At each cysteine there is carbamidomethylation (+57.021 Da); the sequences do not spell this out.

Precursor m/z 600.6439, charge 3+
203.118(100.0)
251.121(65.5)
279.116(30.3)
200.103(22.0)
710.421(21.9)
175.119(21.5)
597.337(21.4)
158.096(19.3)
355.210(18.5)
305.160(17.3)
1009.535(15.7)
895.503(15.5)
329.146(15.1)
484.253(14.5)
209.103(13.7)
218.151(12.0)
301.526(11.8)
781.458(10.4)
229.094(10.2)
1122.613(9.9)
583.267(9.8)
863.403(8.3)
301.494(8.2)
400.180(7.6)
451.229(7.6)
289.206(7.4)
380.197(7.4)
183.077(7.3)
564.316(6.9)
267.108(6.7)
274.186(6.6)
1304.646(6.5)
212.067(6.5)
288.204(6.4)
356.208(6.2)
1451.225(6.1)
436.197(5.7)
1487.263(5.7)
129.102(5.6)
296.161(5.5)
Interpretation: FMAQEAINNALIEHAK, probability 0.99
Modified residues: none | Monoisotopic mass: 1798.9036 Da | Precursor mass error: +3.5 ppm | Matched intensity: 39% | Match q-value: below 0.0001 | Measured neutral mass: 1798.910 Da
Peak identities:
- 129.102: y1-H2O
- 218.151: y2
- 251.121: a2
- 279.116: b2
- 329.146: internal-AQE
- 355.210: y3
- 451.229: internal-IEHA
- 484.253: y4
- 597.337: y5
- 710.421: y6
- 781.458: y7
- 895.503: y8

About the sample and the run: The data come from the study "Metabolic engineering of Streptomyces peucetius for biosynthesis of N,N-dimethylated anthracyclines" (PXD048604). The sample was sourced from Streptomyces peucetius subsp. caesius. Proteins were cut into peptides with trypsin. The peptide ions were fragmented by HCD; the mass spectrometer was Q Exactive HF.